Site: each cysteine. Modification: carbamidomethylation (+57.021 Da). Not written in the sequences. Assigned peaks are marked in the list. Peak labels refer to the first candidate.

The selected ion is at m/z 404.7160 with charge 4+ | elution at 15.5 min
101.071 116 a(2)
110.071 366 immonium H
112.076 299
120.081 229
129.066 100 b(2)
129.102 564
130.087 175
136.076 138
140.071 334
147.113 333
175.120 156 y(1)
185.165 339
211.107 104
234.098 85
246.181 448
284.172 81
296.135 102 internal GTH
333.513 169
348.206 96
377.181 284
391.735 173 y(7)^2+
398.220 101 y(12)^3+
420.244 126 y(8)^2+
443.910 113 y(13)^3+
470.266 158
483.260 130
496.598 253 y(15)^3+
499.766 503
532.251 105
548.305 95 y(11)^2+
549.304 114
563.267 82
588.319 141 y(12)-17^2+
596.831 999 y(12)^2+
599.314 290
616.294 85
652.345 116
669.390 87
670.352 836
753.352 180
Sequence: GAGTHPANAGPGPLSRR, very likely
PTMs: none | Calculated monoisotopic mass: 1614.8339 Da | Matched intensity: 31% | Bonds covered: 7 of 16 | Neutral mass: 1614.835 Da | Order taken from the database: G1-A2, G3-T4, A7-A9, P11-R16

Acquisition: Sample conditions: run type: standard. Fragmented by HCD. Origin: chemical peptide synthesis.